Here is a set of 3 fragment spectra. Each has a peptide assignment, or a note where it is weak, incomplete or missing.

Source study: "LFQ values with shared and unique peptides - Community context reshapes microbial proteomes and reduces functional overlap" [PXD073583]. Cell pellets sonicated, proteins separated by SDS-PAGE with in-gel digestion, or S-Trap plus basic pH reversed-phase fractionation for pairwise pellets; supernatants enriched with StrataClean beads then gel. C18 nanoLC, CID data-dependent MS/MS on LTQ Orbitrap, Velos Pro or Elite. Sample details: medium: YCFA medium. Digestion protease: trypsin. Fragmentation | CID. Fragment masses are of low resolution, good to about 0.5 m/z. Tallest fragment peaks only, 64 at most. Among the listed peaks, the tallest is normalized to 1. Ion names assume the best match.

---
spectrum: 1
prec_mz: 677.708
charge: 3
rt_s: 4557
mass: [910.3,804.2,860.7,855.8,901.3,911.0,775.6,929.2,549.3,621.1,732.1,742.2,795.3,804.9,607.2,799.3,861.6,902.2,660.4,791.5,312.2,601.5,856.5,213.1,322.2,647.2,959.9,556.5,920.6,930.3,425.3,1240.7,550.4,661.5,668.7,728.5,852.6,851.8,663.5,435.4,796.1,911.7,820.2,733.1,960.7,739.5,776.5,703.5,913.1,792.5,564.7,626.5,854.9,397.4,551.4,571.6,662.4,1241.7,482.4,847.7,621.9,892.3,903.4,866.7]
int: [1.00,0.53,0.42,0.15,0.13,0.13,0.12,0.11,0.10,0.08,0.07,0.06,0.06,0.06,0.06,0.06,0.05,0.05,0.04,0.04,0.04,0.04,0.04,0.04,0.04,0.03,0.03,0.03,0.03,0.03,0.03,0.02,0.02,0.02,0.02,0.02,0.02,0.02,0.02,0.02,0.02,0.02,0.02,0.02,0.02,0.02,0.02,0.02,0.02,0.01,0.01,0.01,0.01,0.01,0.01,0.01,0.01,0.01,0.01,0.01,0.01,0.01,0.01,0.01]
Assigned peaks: b2 at 213.1, b3 at 312.2, y2 at 322.2, b4 at 425.3, y4 at 549.3, y4 iso1 at 550.4, b11^2+ at 556.5, b12^2+ at 621.1, y12^2+ at 732.1, b14^2+ at 742.2, y13^2+ at 775.6, y6 at 791.5, y6 iso1 at 792.5, y14^2+ at 804.2, b16^2+ at 855.8, y15^2+ at 860.7, y16-H2O^2+ or y16-NH3^2+ at 901.3, y16^2+ at 910.3, b17^2+ at 929.2, b12 at 1240.7, b12 iso1 at 1241.7
Likeliest peptide: IVVIGSGLKEDELENLFR (firm)
Precursor neutral mass: 2030.102 Da; Order taken from the database: I1-V2, G7-D11, L13-E14, N15-L16

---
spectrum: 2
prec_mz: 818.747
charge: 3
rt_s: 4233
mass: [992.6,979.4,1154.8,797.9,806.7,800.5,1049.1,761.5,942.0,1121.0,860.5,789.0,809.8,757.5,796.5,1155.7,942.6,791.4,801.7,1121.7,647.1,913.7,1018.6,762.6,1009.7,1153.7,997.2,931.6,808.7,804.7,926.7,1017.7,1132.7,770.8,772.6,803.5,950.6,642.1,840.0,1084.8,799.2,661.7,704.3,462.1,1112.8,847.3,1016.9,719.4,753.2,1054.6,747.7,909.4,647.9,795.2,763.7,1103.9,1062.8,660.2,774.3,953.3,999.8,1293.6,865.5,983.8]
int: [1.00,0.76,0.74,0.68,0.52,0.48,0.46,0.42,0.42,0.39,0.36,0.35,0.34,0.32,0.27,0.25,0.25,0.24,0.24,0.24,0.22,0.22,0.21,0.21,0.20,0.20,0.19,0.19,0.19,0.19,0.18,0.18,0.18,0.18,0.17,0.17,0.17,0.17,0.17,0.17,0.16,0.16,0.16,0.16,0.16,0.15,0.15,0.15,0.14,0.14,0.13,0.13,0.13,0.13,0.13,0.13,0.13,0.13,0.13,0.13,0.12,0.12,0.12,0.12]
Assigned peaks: y4 at 462.1, y6 at 660.2, b11^2+ at 661.7, b6 at 719.4, y7 at 761.5, b14-H2O^2+ at 789.0, b14^2+ at 797.9, b15^2+ at 847.3, y8 at 860.5, y9 or b8 at 931.6, y17^2+ at 942.0, b18^2+ or y18-H2O^2+ at 997.2, y10 at 1018.6, b19^2+ at 1054.6, y20^2+ at 1121.0, y11 at 1132.7, b21^2+ at 1154.8
Likeliest peptide: NVTEKFPDMM(+15.99)LNSAVTVVDVTK (tentative); else NVTEKFPDM(+15.99)MLNSAVTVVDVTK (tentative)
Same sequence; the site is what is uncertain.
Precursor neutral mass: 2453.219 Da

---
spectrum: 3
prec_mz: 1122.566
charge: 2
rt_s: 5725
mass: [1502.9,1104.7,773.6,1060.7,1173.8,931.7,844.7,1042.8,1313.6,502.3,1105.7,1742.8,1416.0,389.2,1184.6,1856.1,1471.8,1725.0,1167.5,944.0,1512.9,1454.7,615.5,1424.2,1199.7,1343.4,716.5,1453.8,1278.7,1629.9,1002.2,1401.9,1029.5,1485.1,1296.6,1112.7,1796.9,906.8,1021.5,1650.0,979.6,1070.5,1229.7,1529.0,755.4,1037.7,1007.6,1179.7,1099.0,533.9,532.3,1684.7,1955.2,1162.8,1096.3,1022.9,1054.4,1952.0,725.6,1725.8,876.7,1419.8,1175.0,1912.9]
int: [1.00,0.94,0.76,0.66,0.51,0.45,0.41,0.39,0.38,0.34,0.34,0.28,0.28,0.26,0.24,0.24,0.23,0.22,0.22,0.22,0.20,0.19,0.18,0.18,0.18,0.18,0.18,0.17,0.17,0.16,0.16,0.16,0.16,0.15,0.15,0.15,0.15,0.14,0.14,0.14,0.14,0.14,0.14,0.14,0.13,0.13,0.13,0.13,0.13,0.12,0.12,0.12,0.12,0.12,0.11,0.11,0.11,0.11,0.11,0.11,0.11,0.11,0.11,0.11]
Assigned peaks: y3 at 389.2, y4 at 502.3, y5 at 615.5, y6 at 716.5, y7 at 773.6, y8 at 844.7, y9 at 931.7, b9-NH3 at 1054.4, y10 at 1060.7, b10-NH3 at 1167.5, y11 at 1173.8, b10 at 1184.6, b11-NH3 at 1296.6, b11 at 1313.6, y13 at 1416.0, b13-H2O at 1453.8, b13-NH3 at 1454.7, b13 at 1471.8, y14 at 1502.9, b14 at 1529.0, b15 at 1629.9, y15 at 1650.0, b16 at 1742.8, y16 at 1796.9, b17 at 1856.1, b18-NH3 at 1952.0
Likeliest peptide: NFGEFFSNQIESAGTIILTR (firm)
Precursor neutral mass: 2243.117 Da; Order taken from the database: N1-E4, N8-Q9, L18-R20